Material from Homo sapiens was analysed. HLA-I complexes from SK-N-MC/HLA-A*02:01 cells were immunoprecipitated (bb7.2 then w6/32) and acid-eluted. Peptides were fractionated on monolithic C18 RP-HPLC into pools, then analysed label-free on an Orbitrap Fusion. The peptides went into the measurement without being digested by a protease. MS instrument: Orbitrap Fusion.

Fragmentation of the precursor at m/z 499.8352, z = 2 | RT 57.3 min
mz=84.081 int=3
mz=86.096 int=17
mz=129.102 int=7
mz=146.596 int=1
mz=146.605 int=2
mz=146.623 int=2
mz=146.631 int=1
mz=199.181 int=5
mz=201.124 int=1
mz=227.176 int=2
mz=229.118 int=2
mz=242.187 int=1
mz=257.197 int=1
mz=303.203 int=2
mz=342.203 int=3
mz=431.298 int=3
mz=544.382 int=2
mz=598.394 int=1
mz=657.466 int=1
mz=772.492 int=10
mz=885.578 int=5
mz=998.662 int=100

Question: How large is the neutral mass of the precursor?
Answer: 997.656 Da; that is (m/z − 1.00728) times 2.

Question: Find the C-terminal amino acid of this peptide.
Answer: Valine (V)

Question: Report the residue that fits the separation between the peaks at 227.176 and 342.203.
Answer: Delta = 115.027; match: aspartate (D) (residue mass 115.027).

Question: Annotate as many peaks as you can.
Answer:
303.203 y3
431.298 y4
544.382 y5
657.466 y6
772.492 y7
885.578 y8
227.176 b2
342.203 b3
199.181 a2
998.662 p
84.081 immonium K-NH3
86.096 immonium L/I

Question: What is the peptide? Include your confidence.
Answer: ILDLIKKGV
P(correct): 0.99